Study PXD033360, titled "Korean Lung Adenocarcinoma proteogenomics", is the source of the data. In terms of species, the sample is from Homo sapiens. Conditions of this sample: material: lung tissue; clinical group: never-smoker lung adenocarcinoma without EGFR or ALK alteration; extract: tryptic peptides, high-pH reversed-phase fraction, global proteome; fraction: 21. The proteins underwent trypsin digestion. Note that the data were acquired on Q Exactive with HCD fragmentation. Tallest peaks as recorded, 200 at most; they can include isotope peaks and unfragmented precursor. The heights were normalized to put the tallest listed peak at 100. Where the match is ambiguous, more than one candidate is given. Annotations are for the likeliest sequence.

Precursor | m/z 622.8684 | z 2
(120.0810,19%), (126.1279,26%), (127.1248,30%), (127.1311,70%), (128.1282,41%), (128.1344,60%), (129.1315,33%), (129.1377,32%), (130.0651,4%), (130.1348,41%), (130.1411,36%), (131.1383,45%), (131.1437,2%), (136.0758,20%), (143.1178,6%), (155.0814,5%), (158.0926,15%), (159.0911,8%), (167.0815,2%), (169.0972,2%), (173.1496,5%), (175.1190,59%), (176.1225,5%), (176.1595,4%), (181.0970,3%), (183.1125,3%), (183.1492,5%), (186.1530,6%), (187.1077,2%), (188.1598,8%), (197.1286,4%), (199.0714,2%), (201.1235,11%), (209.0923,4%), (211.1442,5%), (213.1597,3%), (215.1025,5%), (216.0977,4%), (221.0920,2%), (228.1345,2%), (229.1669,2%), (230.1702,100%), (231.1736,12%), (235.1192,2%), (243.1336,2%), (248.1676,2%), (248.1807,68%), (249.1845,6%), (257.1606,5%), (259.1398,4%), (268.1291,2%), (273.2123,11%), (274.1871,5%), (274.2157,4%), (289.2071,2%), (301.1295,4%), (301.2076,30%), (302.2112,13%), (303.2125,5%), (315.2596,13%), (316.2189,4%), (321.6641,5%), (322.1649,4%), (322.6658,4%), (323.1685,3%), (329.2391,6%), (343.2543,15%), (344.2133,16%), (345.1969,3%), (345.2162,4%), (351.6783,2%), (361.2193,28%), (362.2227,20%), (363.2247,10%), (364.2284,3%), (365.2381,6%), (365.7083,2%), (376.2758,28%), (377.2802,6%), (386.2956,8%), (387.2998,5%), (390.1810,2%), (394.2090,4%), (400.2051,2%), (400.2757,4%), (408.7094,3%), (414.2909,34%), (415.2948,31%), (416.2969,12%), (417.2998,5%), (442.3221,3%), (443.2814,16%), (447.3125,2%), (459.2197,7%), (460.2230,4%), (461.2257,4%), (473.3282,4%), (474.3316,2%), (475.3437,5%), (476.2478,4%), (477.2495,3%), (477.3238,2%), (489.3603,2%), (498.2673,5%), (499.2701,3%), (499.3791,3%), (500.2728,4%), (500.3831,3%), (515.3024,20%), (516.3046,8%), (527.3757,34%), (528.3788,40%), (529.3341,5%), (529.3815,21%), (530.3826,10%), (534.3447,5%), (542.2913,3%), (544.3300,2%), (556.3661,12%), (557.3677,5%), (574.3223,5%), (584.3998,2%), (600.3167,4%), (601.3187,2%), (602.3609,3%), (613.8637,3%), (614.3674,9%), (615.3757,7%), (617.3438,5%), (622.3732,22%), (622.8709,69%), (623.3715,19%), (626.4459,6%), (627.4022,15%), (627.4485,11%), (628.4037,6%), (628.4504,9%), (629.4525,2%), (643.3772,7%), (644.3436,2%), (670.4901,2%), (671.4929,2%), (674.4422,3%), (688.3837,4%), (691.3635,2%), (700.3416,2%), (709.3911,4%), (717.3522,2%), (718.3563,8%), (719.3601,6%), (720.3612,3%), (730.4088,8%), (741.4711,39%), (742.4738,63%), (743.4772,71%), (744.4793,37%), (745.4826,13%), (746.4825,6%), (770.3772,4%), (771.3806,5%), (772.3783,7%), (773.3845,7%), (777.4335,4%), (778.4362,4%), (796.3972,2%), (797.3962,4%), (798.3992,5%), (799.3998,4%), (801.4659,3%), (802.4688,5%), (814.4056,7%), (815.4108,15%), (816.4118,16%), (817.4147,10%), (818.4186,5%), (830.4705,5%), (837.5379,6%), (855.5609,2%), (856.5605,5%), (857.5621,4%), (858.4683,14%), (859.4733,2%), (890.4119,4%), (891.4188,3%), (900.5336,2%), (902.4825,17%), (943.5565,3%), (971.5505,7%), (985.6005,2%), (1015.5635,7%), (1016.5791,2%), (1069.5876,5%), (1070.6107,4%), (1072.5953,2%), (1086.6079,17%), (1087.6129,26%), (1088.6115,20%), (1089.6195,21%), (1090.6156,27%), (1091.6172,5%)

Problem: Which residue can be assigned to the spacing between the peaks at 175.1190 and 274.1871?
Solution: The separation is 99.0681, consistent with valine (V) at residue mass 99.0684.

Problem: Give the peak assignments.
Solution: 175.1190 y1 +R, 274.1871 y2 +V, 602.3609 y5 +SQL, 902.4825 y7 +WN, 343.2543 b1 +[TMT6plex]-I, 529.3341 b2 +W, 643.3772 b3 +N, 730.4088 b4 +S, 858.4683 b5 +Q, 971.5505 b6 +L, 1070.6107 b7 +V, 158.0926 y1-NH3, 257.1606 y2-NH3, 315.2596 a1, 830.4705 a5, 943.5565 a6, 613.8637 p-H2O++, 622.8709 p++, 159.0911 imm. W, 230.1702 tag ion, 126.1279 reporter ion, 127.1248 reporter ion, 127.1311 reporter ion, 128.1282 reporter ion, 128.1344 reporter ion, 129.1315 reporter ion, 129.1377 reporter ion, 130.1348 reporter ion, 130.1411 reporter ion, 131.1383 reporter ion, 131.1437 reporter ion, 176.1225 y1 M+1, 231.1736 tag ion M+1, 623.3715 p++ M+1, 859.4733 b5 M+1

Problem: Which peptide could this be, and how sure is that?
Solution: [TMT6plex]-IWNSQLVR (99%)

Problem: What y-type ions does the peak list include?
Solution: y1, y2, y5 and y7.

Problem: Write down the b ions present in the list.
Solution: b1, b2, b3, b4, b5, b6 and b7.

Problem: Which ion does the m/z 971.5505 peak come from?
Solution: Peak m/z 971.5505 -> b6: the first 6 residues (IWNSQL), charge 1+.

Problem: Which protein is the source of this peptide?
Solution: Nitric oxide synthase 3 (NOS3, P29474), residues 243 to 250.